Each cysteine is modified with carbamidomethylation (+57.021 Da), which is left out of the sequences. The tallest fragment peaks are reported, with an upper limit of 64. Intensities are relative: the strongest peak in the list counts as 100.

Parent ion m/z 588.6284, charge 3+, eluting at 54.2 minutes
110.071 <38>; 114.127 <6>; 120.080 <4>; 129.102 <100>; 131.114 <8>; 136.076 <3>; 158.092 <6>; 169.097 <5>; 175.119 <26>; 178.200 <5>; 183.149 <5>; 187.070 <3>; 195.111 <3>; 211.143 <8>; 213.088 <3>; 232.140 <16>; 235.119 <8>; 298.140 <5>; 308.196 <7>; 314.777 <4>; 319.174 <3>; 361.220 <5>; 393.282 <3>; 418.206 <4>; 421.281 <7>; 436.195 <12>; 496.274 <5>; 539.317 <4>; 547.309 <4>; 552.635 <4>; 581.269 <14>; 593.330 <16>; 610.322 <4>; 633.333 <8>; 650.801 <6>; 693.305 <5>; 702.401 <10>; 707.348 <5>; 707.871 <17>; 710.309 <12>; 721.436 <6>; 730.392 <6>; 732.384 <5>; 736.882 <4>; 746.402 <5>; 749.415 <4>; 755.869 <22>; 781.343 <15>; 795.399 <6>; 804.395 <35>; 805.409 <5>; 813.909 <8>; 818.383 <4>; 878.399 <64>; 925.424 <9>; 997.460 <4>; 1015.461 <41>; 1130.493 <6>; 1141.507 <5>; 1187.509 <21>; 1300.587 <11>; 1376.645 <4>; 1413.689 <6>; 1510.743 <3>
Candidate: (+28.03)-QPPLLGDHPAEYGEGR
How sure: good, 90%
Modified residues: dimethylation on the N-terminus; Elemental formula: C78H118N22O25; Error: -0.3 ppm; Intensity explained: 77%; Backbone bonds with an ion: 14 of 15; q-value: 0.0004; From protein: Heterogeneous nuclear ribonucleoprotein L (Hnrnpl, G5E924); Location: 295-310; Protein's organism: Mus musculus; Precursor neutral mass: 1762.863 Da; Order not fixed by the main ion series: G13-E14
Peak identities:
- 175.119: y1
- 232.140: y2
- 418.206: y4
- 581.269: y5
- 710.309: y6
- 781.343: y7
- 878.399: y8
- 1015.461: y9
- 1130.493: y10
- 1187.509: y11
- 1300.587: y12
- 650.801: y12²⁺
- 1413.689: y13
- 707.348: y13²⁺
- 1510.743: y14
- 755.869: y14²⁺
- 804.395: y15²⁺
- 749.415: b7
- 795.399: b15²⁺
- 158.092: y1-NH3
- 997.460: y9-H2O
- 732.384: b7-NH3
- 129.102: a1
- 169.097: PA internal
- 183.149: PL-CO internal
- 187.070: GE internal
- 211.143: PL internal
- 235.119: HP internal
- 298.140: PAE internal
- 308.196: PPL internal
- 421.281: PPLL internal
- 496.274: PLLGD internal
- 593.330: PPLLGD internal
- 633.333: PLLGDH internal
- 110.071: immonium H
- 136.076: immonium Y

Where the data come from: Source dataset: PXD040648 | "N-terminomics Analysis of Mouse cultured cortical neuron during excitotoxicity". Taxonomy: Mus musculus. Sample details: strain: C57BL/6; material: primary cortical neurons (embryonic, 7 days in vitro); medium: neurobasal medium with B27; extract: N-terminal peptide enrichment (TAILS); fraction: fraction 2. Enzyme used for proteolysis: trypsin. Fragmentation: HCD; instrument: LTQ Orbitrap.